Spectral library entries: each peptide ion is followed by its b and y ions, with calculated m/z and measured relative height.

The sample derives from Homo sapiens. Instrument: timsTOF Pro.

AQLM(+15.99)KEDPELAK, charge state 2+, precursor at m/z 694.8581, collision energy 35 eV
313.187 92 b3
331.234 100 y3
460.222 80 b4
557.329 74 y5
672.356 46 y6
801.399 48 y7
832.387 62 b7
929.494 94 y8
1058.482 65 b9
1076.529 49 y9
1171.566 34 b10
1189.613 80 y10

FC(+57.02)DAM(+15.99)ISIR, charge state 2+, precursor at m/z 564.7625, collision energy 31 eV
288.203 35 y2
308.106 100 b2
375.235 72 y3
423.133 67 b3
488.319 85 y4
635.354 65 y5
641.206 73 b5
706.392 91 y6
821.419 48 y7
981.449 78 y8

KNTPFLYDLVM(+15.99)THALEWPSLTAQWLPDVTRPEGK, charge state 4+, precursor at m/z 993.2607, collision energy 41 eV
344.193 100 b3
499.767 91 y9(2+)
556.309 11 y10(2+)
586.331 72 y5
649.349 66 y11(2+)
687.378 24 y6
701.398 79 b6
748.896 88 y13(2+)
786.447 53 y7
799.420 22 y14(2+)
824.414 56 b14(2+)
880.956 58 b15(2+)
901.474 47 y8
945.477 33 b16(2+)
979.488 23 b8
998.527 61 y9
1038.517 35 b17(2+)
1041.044 60 y18(2+)
1105.566 41 y19(2+)
1111.611 54 y10
1130.559 52 b19(2+)
1187.101 26 b20(2+)
1197.626 22 y21(2+)
1273.143 65 b22(2+)
1297.690 56 y11
1337.173 22 b23(2+)
1553.787 10 y27(2+)

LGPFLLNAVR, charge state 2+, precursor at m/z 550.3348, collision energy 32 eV
274.187 14 y2
345.224 21 y3
415.234 22 b4
459.267 28 y4
528.318 5 b5
572.352 71 y5
685.436 100 y6
755.445 8 b7
832.504 32 y7
929.557 11 y8
986.578 13 y9